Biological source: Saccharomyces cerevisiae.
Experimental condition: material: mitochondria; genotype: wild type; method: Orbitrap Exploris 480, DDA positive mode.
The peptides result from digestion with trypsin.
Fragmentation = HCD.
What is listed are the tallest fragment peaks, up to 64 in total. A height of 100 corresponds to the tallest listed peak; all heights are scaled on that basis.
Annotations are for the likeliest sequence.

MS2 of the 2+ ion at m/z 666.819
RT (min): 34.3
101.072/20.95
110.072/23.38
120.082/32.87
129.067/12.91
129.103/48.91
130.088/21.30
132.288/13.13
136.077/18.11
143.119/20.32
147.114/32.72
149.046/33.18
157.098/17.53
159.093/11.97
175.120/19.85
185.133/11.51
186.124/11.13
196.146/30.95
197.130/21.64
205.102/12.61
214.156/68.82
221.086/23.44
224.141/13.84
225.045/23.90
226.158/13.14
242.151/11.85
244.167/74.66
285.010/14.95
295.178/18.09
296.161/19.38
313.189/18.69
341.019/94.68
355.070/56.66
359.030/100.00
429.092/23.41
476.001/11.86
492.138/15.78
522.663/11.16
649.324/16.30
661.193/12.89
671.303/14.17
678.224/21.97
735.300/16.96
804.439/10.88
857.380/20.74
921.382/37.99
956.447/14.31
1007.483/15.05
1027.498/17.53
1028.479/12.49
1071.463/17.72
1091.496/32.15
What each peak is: y1 = 147.114, y2 = 244.167, y6 = 735.300, y7 = 921.382, y9 = 1091.496, b2 = 242.151, b3 = 313.189, y1-H2O = 129.103, y1-NH3 = 130.088, y2-H2O = 226.158, y6-CH4SO = 671.303, y7-CH4SO = 857.380, y8-CH4SO = 956.447, y9-CH4SO = 1027.498, b2-H2O = 224.141, b3-H2O = 295.178, b3-NH3 = 296.161, b9-H2O = 1071.463, a1 = 101.072, a2 = 214.156, imm. W = 159.093
Proposed sequence: QIAVWNM[+15.9949]DDPK
Confidence in the match: 0.99
Could also be: none in contention
Modified residues: oxidation on M7
Formula: C58H89N15O19S
Monoisotopic mass: 1331.6180 Da
Share of listed intensity explained: 42%
Bond coverage: 6 of 10
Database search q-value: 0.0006
Stretches of unproven order: Q1-I2, N6-D9